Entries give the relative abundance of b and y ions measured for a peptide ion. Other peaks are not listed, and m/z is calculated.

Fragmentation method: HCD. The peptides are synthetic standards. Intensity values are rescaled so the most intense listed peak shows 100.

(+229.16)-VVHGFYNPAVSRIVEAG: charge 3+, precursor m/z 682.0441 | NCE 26
147.076:7% "y2"
276.119:4% "y3"
283.187:5% "b3++"
311.697:23% "b4++"
329.239:1% "b1"
375.187:2% "y4"
385.232:36% "b5++"
428.307:4% "b2"
466.763:29% "b6++"
499.785:29% "y10++"
523.785:100% "b7++"
556.807:2% "y11++"
565.366:8% "b3"
572.311:11% "b8++"
607.830:17% "b9++"
622.387:6% "b4"
644.373:3% "y6"
657.364:26% "b10++"
731.405:11% "y7"
769.456:8% "b5"
778.930:2% "b12++"
830.473:14% "y8"
835.472:4% "b13++"
885.007:9% "b14++"
901.510:8% "y9"
932.519:6% "b6"
949.528:10% "b15++"
998.563:41% "y10"
1046.562:11% "b7"
1112.606:9% "y11"
1275.669:5% "y12"

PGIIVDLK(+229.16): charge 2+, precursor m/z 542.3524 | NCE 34
155.081:67% "b2"
268.166:100% "b3"
376.276:36% "y1"
381.250:38% "b4"
480.318:9% "b5"
489.360:58% "y2"
595.345:7% "b6"
604.387:80% "y3"
703.455:88% "y4"
816.539:39% "y5"
929.623:3% "y6"
986.645:6% "y7"

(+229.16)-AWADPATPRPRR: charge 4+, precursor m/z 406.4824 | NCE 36
166.114:4% "y2++"
175.119:92% "y1"
301.207:99% "b1"
317.526:22% "y8+++"
341.217:14% "y5++"
391.741:18% "y6++"
427.259:48% "y7++"
428.273:12% "y3"
475.786:87% "y8++"
487.287:100% "b2"
533.299:4% "y9++"
558.324:65% "b3"
568.818:1% "y10++"
673.351:59% "b4"

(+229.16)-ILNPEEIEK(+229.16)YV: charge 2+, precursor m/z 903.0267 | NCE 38
343.254:100% "b1"
456.338:69% "b2"
570.381:81% "b3"
638.407:31% "y3"
667.434:2% "b4"
762.956:20% "b9++"
767.450:21% "y4"
796.477:10% "b5"
844.487:8% "b10++"
880.534:16% "y5"
925.519:20% "b6"
1009.577:10% "y6"
1038.603:8% "b7"
1138.619:4% "y7"
1167.646:9% "b8"
1235.672:35% "y8"
1349.715:14% "y9"
1462.799:11% "y10"

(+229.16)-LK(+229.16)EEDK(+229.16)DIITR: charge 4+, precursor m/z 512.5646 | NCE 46
175.119:83% "y1"
276.167:15% "y2"
343.254:17% "b1"
350.760:11% "b2++"
389.251:13% "y3"
415.281:11% "b3++"
477.632:5% "b6+++"
479.802:8% "b4++"
487.813:14% "y6++"
502.335:78% "y4"
515.975:100% "b7+++"
537.316:29% "b5++"
545.327:7% "y7++"
553.669:5% "b8+++"
609.848:4% "y8++"
617.362:14% "y5"
674.370:5% "y9++"
773.458:8% "b7++"
1073.624:4% "b5"
1347.732:3% "y9"

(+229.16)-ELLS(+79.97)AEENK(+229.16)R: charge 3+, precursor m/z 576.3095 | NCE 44
175.119:100% "y1"
266.692:4% "y2++"
323.714:21% "y3++"
359.213:99% "b1"
388.235:34% "y4++"
452.756:5% "y5++"
472.297:76% "b2"
488.275:10% "y6++"
585.381:24% "b3"
646.420:4% "y3"
904.505:4% "y5"

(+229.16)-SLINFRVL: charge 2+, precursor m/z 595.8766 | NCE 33
132.102:6% "y1"
231.170:15% "y2"
317.202:20% "b1"
387.271:3% "y3"
430.286:24% "b2"
480.795:100% "b6++"
530.329:17% "b7++"
534.340:6% "y4"
543.370:36% "b3"
648.383:9% "y5"
657.413:43% "b4"
761.467:12% "y6"
804.482:13% "b5"
874.551:11% "y7"

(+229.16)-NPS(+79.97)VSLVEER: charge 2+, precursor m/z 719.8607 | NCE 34
175.119:47% "y1"
304.162:54% "y2"
344.213:100% "b1"
433.204:4% "y3"
441.266:3% "b2"
532.273:6% "y4"
645.357:6% "y5"
732.389:11% "y6"
831.457:9% "y7"